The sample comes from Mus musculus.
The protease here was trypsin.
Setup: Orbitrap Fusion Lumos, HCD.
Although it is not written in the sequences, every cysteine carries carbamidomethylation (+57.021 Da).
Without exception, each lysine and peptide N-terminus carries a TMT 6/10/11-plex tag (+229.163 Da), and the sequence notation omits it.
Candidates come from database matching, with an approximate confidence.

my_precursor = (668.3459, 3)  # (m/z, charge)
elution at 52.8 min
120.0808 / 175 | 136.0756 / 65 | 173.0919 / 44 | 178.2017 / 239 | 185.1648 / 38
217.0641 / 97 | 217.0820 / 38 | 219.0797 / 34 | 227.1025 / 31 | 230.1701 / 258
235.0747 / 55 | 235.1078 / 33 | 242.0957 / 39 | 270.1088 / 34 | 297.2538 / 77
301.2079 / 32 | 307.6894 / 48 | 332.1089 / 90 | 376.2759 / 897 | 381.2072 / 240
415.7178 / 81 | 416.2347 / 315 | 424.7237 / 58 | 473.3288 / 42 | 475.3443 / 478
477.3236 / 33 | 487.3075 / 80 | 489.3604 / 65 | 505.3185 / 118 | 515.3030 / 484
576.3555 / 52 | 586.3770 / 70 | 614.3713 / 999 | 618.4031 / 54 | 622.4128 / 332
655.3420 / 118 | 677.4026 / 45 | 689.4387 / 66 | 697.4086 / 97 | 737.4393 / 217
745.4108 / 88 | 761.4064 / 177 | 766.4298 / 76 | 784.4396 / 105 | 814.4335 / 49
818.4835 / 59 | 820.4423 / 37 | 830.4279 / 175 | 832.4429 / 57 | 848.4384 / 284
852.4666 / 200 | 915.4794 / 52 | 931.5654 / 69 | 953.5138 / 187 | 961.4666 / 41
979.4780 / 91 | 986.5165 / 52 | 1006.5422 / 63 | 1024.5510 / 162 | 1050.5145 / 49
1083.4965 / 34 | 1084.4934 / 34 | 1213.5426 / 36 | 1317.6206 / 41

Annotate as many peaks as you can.
b4 at 614.3713, y1 at 376.2759, b3 at 515.3030, y2 at 475.3443, y3 at 622.4128, b2 at 416.2347, b6 at 848.4384, intact tag at 230.1701, y4 at 737.4393, y5 at 852.4666, y6 at 953.5138, b5 at 761.4064, imm F at 120.0808, b6-H2O at 830.4279, y7 at 1024.5510, b6-CH4SO at 784.4396, b5-CH4SO at 697.4086, int M[+15.9949]S-H2O at 217.0641, b7 at 979.4780, int TDD at 332.1089, a3 at 487.3075, a4 at 586.3770, y7-H2O at 1006.5422, int M[+15.9949]S at 235.0747, b7-CH4SO at 915.4794, b8-CH4SO at 986.5165, b8 at 1050.5145, int AT at 173.0919, b11-CH4SO at 1317.6206, b7-H2O at 961.4666, int TD at 217.0820, a6 at 820.4423, int SM at 219.0797, b1 at 301.2079

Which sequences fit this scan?
ADVVM[+15.9949]SMATDDFVK
Probability correct: 0.99

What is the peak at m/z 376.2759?
At m/z 376.2759 the ion is y1, which denotes the last residue (K), charge 1+.

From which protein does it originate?
Hydroxysteroid dehydrogenase-like protein 2 (Hsdl2, Q2TPA8), residues 437 to 450.

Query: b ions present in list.
b1, b2, b3, b4, b5, b6, b7 and b8.